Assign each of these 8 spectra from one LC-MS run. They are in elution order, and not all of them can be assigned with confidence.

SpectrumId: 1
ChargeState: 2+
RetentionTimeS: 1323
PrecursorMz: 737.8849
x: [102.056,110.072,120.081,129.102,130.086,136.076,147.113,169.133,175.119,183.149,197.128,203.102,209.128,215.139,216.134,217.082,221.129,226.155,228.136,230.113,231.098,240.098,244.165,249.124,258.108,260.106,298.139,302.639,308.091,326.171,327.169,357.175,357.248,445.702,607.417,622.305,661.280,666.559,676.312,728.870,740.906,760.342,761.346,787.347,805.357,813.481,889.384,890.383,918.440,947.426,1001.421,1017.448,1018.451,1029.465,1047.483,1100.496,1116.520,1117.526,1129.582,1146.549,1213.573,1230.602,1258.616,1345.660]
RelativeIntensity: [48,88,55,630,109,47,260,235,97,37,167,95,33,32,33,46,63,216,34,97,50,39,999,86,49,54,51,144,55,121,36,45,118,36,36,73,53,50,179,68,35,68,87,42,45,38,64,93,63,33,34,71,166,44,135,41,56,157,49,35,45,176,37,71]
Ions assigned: y2 244.165 | y1-H2O 129.102 | y1 147.113 | y2-H2O 226.155 | b9 isotope 1018.451 | b10 isotope 1117.526 | y3 357.248 | y1-NH3 130.086 | b8 isotope 890.383 | b7 isotope 761.346 | b9 1017.448 | b7 760.342 | b8 889.384 | b10 1116.520 | b6 661.280 | immonium E 102.056 | int(VEQ) 357.175 | b3-H2O 327.169 | b2 216.134
Suggested sequence: KSESNDVEQVLPK isolated at M+2
Probability: 75%
Also possible: KSESNDVEQ[+0.9840]VLPK isolated at M+1, probability 25%
Protein's organism: Echinococcus multilocularis

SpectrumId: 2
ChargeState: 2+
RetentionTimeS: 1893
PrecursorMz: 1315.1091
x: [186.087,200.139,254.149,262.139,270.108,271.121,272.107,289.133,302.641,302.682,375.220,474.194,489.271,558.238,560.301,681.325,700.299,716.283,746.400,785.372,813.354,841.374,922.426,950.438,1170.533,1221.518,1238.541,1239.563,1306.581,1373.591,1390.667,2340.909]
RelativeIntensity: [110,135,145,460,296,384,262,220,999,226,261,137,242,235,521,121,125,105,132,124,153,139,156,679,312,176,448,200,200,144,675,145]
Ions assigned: y13 1390.667 | y5 560.301 | y2 262.139 | b11 1238.541 | b2-H2O 271.121 | y22^2+ 1170.533 | int(PGD) 270.108 | b2-NH3 272.107 | y3 375.220 | y4 489.271 | b5 558.238 | b2 289.133 | b11-NH3 1221.518 | b8-H2O 841.374 | int(PGDFG) 474.194 | y7 746.400 | int(AN) 186.087
Suggested sequence: C[+57.0215]KPGDFGPELHPETGMESVANIDK isolated at M+1
Probability: 90%
Also possible: none in contention
Modifications: carbamidomethylation on C1
Calculated monoisotopic mass: 2627.1996 Da

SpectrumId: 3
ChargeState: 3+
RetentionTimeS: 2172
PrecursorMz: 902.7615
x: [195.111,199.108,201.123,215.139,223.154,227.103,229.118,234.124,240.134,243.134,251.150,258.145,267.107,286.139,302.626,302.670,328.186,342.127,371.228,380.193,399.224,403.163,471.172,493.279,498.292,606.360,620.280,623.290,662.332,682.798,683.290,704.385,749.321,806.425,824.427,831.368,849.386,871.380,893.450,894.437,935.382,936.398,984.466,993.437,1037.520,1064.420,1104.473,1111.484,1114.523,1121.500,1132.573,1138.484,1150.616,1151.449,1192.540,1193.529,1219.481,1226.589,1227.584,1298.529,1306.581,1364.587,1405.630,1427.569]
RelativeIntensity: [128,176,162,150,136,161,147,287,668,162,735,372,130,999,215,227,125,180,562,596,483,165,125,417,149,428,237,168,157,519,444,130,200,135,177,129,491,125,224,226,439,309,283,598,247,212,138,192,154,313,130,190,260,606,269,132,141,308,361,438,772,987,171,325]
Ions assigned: b3-H2O 240.134 | y10 1151.449 | b4 371.228 | y8 935.382 | y11 1298.529 | b3 258.145 | y12 1427.569 | b22-H2O^2+ 1192.540 | b11 1150.616 | b10 1037.520 | y5 620.280 | y9 1064.420 | y6 749.321 | y19^2+ 1111.484 | b13^2+ 704.385
Suggested sequence: GTVLLHTADELKEFSEGEEGQMER isolated at M+1
Probability: 99%
Also possible: none in contention
Modifications: none
Calculated monoisotopic mass: 2704.2650 Da
Protein's organism: Echinococcus multilocularis

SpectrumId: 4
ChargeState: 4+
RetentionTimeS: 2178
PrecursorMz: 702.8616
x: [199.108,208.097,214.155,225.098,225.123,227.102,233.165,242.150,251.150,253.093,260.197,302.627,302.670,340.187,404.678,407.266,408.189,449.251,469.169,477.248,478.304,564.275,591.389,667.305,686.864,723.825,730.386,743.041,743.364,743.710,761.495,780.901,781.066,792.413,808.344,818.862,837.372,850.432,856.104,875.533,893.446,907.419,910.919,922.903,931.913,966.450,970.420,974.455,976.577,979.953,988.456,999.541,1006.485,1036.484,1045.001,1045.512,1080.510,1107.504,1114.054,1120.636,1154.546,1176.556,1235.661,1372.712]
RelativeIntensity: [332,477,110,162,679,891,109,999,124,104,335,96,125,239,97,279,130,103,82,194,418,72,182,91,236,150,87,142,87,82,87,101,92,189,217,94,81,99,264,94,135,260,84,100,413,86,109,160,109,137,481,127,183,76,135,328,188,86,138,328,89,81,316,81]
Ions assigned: b2 242.150 | int(PE) 227.102 | b2-NH3 225.123 | y4 478.304 | y2 260.197 | int(PE-CO) 199.108 | y20^2+ 1045.512 | y11 1120.636 | y12 1235.661 | y3 407.266 | y24^3+ 856.104 | b17-H2O^2+ 907.419 | int(PEI) 340.187 | y13^2+ 686.864 | int(PEIH) 477.248 | y5 591.389 | int(HS) 225.098 | y21^3+ 743.041 | y21^2+ 1114.054 | int(IH) 251.150 | a2 214.155 | y9 976.577 | int(HD) 253.093 | y15^2+ 780.901 | y8 875.533 | y7 761.495 | y14^2+ 730.386 | int(HSED) 469.169 | y13 1372.712 | int(PEIHS) 564.275
Suggested sequence: LQPEIHSEDVVTSHDGSTNGLIAFIK isolated at M+1
Probability: 99%
Also possible: none in contention
Modifications: none
Calculated monoisotopic mass: 2806.4137 Da
Protein's organism: Echinococcus multilocularis

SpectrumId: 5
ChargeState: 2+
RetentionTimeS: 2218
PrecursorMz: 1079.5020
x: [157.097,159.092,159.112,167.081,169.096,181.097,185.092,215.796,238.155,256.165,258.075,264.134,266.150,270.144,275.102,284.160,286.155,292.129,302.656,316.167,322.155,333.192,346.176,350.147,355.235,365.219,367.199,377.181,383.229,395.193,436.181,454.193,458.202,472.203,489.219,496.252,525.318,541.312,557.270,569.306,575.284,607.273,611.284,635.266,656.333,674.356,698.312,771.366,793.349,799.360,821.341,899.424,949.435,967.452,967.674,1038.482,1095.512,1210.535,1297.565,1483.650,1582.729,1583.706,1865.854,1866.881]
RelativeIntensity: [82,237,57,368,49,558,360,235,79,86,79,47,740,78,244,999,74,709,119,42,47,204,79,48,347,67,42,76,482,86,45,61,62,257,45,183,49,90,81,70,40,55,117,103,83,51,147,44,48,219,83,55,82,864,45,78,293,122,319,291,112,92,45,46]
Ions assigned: int(PSV) 284.160 | y8 967.452 | int(PSV-H2O) 266.150 | b2 292.129 | int(PSVV) 383.229 | int(PS-H2O) 167.081 | int(PS) 185.092 | y12 1297.565 | y10 1095.512 | y13 1483.650 | int(PATSD) 472.203 | b2-NH3 275.102 | immonium W 159.092 | y6 799.360 | y2 333.192 | y3 496.252 | y5 698.312 | y11 1210.535 | y4 611.284 | y14 1582.729 | int(PATSDY) 635.266 | b6-H2O 656.333 | int(PS-CO) 157.097 | y8-H2O 949.435 | b5-H2O 557.270 | y9 1038.482 | int(PAT) 270.144 | int(VW) 286.155 | int(PSVVW) 569.306 | b4-H2O 458.202 | b6 674.356 | int(AP) 169.096 | int(YW) 350.147 | int(YW-CO) 322.155 | a2 264.134 | y17 1865.854 | y2-NH3 316.167 | b5 575.284
Suggested sequence: YQPSVVWSDGAPATSDYWK isolated at M+1
Probability: 99%
Also possible: none in contention
Modifications: none
Calculated monoisotopic mass: 2155.9851 Da
Protein's organism: Echinococcus multilocularis

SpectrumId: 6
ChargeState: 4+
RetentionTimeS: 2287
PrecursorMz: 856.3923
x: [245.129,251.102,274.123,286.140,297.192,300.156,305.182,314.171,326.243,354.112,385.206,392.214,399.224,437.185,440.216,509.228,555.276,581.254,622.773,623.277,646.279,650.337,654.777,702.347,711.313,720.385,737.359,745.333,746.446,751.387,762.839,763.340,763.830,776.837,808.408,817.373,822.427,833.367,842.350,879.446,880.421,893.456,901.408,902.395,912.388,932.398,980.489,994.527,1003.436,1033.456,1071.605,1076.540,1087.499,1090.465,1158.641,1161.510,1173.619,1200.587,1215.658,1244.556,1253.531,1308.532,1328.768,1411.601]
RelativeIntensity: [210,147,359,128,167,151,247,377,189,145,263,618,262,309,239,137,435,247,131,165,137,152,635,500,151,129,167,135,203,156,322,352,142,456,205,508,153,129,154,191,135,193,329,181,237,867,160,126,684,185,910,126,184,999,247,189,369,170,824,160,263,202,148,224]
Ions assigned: y10 1090.465 | y8 932.398 | y9 1003.436 | y4 392.214 | y7 817.373 | y6 702.347 | y5 555.276 | int(FMGT) 437.185 | y11 1253.531 | y3 305.182 | int(PGGID) 440.216 | y13 1411.601 | b3 326.243 | int(GID) 286.140
Suggested sequence: LVIPGGIDSHTHM[+15.9949]QMPFMGTYSADDFYSGTK isolated at M+3
Probability: 35%
Also possible: LVIPGGIDSHTHMQM[+15.9949]PFMGTYSADDFYSGTK isolated at M+3, probability 30%; LVIPGGIDSHTHMQMPFM[+15.9949]GTYSADDFYSGTK isolated at M+3, probability 20%
Protein's organism: Echinococcus multilocularis

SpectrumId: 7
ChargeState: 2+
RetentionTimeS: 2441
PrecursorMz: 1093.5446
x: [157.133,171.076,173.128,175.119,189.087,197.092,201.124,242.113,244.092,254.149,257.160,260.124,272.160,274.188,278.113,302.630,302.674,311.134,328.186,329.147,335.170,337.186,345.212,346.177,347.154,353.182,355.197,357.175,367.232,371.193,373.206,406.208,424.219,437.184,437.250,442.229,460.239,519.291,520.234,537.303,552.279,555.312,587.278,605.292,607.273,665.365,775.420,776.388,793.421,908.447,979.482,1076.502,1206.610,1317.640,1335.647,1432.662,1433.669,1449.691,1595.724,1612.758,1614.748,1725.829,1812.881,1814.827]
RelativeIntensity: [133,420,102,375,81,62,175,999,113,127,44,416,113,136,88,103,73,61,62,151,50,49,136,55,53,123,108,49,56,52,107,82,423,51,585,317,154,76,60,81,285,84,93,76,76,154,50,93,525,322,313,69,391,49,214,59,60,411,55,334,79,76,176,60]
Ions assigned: b3-H2O 242.113 | y3 437.250 | y6 793.421 | b2-H2O 171.076 | b3 260.124 | y12 1449.691 | b11 1206.610 | y1 175.119 | y13 1612.758 | y7 908.447 | b5-H2O 442.229 | b9 979.482 | y4 552.279 | y11 1335.647 | y15 1812.881 | int(IS) 201.124 | b5 460.239 | y5 665.365 | y2 274.188 | a4 345.212 | int(AIS-H2O) 254.149 | int(NE) 244.092 | int(AIS) 272.160 | b4-H2O 355.197 | b4 373.206 | int(IS-CO) 173.128 | y6-NH3 776.388 | int(YN) 278.113 | b6-H2O 555.312 | b2 189.087 | y14 1725.829 | y9-NH3 1076.502 | y12-NH3 isotope 1433.669 | y12-NH3 1432.662 | y13-NH3 1595.724 | y6-H2O 775.420 | y11-H2O 1317.640 | int(NEL) 357.175 | y2-NH3 257.160
Suggested sequence: STAISLYNELNADQLDYVR isolated at M+1
Probability: 99%
Also possible: none in contention
Modifications: none
Calculated monoisotopic mass: 2184.0699 Da
Protein's organism: Echinococcus multilocularis

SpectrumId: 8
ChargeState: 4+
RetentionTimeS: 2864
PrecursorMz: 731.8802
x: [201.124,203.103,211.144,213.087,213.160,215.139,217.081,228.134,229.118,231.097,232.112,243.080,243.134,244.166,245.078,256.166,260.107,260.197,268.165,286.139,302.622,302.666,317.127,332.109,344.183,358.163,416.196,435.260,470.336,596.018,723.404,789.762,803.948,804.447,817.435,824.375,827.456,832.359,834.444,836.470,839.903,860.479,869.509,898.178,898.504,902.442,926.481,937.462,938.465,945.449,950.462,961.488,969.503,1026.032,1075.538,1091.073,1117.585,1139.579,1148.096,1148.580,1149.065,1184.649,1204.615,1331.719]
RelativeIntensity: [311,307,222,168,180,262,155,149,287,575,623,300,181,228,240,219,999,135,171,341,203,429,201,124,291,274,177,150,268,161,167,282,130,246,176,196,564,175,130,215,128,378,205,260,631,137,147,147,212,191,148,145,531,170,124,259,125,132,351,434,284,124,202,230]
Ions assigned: b2 260.107 | a2 232.112 | y16^2+ 969.503 | y19^2+ 1148.096 | int(LDE) 358.163 | y4 470.336 | y13^2+ isotope 804.447 | y11 1331.719 | int(VGV) 256.166 | y7 869.509 | y20^2+ 1204.615 | int(C[+57.0215]VG) 317.127 | b4 416.196 | y17^2+ 1026.032 | y7^2+ 435.260 | y2 260.197 | y19-NH3^2+ 1139.579 | y13^2+ 803.948 | int(SED) 332.109 | y10 1184.649
Suggested sequence: VC[+57.0215]VGVLDEISEDFKFSLDNREPLIK isolated at M+2
Probability: 99%
Also possible: none in contention
Modifications: carbamidomethylation on C2
Calculated monoisotopic mass: 2921.4845 Da
Protein's organism: Echinococcus multilocularis

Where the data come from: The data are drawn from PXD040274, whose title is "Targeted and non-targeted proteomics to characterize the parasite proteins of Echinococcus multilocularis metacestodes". The specimen is from Echinococcus multilocularis. The sample: material: metacestode vesicle tissue; method: nanoLC C18, Q Exactive, data-dependent label-free. The protease here was trypsin. Tandem mass spectra were obtained by HCD.